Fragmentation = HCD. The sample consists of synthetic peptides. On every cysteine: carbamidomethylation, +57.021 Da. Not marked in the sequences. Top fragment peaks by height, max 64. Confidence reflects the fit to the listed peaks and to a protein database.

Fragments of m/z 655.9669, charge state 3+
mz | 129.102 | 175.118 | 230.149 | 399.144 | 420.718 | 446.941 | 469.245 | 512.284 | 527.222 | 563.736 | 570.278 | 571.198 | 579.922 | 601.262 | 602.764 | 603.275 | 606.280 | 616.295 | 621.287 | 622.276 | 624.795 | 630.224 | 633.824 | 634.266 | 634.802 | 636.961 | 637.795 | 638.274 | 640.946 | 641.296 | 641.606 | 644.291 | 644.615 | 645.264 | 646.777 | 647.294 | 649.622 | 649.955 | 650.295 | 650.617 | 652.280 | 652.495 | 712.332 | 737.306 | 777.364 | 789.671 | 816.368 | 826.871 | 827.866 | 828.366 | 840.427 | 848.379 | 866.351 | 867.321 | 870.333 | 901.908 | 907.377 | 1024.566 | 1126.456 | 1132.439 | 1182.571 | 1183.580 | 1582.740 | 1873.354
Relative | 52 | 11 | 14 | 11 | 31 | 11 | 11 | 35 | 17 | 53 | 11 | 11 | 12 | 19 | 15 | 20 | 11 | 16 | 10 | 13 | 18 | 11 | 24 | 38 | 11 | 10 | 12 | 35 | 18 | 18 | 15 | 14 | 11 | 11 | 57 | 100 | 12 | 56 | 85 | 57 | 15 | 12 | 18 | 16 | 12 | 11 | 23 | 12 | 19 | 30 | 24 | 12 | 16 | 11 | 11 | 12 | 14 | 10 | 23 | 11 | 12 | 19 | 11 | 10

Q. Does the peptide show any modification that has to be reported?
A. None to report.

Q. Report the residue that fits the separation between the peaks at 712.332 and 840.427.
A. The separation is 128.095, consistent with lysine (K) at residue mass 128.095.

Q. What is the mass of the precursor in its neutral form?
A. 1964.879 Da [(m/z − 1.00728) × 3].

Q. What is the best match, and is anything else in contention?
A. RTHTSEKPYECLECR
Est. probability: 99%

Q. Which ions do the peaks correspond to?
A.
  650.295 p-NH3+++
  649.955 p-H2O+++
  563.736 y8++
  420.718 b7++
  840.427 b7
  1126.456 y8
  816.368 b13++
  712.332 b6
  866.351 y6
  737.306 y5
  469.245 b8++
  175.118 y1